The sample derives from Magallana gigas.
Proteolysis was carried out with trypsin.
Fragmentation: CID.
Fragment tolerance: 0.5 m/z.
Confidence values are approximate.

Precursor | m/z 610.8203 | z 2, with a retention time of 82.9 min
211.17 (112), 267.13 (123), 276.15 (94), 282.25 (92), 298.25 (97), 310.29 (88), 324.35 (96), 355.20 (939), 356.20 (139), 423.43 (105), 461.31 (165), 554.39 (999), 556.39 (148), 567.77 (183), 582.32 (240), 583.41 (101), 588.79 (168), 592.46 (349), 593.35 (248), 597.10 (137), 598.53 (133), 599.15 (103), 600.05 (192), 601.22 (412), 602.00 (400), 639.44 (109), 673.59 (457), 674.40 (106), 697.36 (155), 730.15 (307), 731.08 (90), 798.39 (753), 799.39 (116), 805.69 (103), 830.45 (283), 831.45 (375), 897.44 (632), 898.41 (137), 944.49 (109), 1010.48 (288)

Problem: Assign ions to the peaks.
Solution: 554.39 is y9^2; 798.39 is y6; 897.44 is y7; 1010.48 is y8; 582.32 is y4; 697.36 is y5; 898.41 is y7+i; 799.39 is y6+i; 211.17 is b2; 639.44 is b6; 423.43 is b4; 583.41 is y4+i; 324.35 is b3

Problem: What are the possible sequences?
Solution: LPIVTDQFC(+57.02)K - firm